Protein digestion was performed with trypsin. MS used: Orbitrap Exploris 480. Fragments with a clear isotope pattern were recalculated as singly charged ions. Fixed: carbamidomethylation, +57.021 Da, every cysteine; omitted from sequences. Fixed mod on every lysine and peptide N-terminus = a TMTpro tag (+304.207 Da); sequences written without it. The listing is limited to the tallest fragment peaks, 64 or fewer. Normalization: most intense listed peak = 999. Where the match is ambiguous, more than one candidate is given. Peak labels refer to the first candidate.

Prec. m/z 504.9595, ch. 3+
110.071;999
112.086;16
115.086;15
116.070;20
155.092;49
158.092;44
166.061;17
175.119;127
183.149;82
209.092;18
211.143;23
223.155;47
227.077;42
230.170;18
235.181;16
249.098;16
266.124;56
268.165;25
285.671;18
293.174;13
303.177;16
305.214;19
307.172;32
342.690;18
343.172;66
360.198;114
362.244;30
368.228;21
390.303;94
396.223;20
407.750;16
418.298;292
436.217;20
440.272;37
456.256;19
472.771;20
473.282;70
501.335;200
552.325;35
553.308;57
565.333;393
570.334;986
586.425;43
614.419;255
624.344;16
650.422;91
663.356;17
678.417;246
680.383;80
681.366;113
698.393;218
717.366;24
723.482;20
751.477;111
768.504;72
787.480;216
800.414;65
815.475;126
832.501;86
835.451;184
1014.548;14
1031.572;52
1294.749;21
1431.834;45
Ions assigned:
  175.119 y1
  303.177 y3
  360.198 y4
  473.282 y5
  570.334 y6
  285.671 y6++
  698.393 y7
  835.451 y8
  418.298 b1
  565.333 b2
  678.417 b3
  815.475 b4
  158.092 y1-NH3
  343.172 y4-NH3
  456.256 y5-NH3
  553.308 y6-NH3
  681.366 y7-NH3
  1031.572 y10-CH4SO
  501.335 b2-CH4SO
  614.419 b3-CH4SO
  751.477 b4-CH4SO
  390.303 a1
  650.422 a3
  787.480 a4
  183.149 int. PL-CO
  211.143 int. PL
  266.124 int. HQ
  268.165 int. PLG
  396.223 int. QPLG
  110.071 immonium H
  112.086 immonium R-NH3
  305.214 whole tag
Suggested sequence: IM[+15.9949]IHQPLGGAR
Match confidence: 99%
Mods: oxidation on M2
Theoretical neutral mass: 1511.8567 Da
Error: -0.0 ppm
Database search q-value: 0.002
Neutral mass: 1511.857 Da